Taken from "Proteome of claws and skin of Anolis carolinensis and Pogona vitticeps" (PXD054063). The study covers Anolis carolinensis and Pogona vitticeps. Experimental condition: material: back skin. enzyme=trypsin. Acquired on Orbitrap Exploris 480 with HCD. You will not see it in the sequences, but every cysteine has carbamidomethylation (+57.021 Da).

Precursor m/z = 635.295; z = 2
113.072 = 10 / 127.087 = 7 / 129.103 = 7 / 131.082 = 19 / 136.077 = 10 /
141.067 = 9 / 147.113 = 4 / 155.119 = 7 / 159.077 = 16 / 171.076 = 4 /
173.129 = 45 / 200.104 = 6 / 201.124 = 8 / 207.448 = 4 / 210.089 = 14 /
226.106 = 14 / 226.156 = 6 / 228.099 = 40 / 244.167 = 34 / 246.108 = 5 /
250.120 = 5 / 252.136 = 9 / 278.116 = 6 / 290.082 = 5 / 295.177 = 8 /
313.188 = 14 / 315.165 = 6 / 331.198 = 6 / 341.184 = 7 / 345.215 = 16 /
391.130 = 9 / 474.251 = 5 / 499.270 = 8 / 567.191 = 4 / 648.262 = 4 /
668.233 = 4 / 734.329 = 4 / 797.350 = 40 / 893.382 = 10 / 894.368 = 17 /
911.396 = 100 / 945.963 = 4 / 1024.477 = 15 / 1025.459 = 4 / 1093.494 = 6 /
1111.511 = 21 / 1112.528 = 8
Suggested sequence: GTSINYCETPK - very strong, 99%
PTMs: only the fixed ones
Formula: C53H84N14O20S
Explained intensity: 77%
Cleavages seen: 8 of 10
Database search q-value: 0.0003
Source protein: Nebulin isoform X1 (NEB, A0ABM5F1Q5)
Residues whose order the peaks leave open: G1-T2, Y6-C7
What each peak is:
129.103 → y1-H2O
131.082 → a2
136.077 → Y immonium
141.067 → b2-H2O
147.113 → y1
159.077 → b2
173.129 → int SI-CO
201.124 → int SI
226.156 → y2-H2O
228.099 → b3-H2O
244.167 → y2
246.108 → b3
250.120 → int NY-CO
278.116 → int NY
290.082 → int CE
315.165 → int SIN
341.184 → b4-H2O
345.215 → y3
391.130 → int CET
474.251 → y4
567.191 → int NYCE
797.350 → y6
893.382 → y7-H2O
894.368 → y7-NH3
911.396 → y7
1024.477 → y8
1093.494 → y9-H2O
1111.511 → y9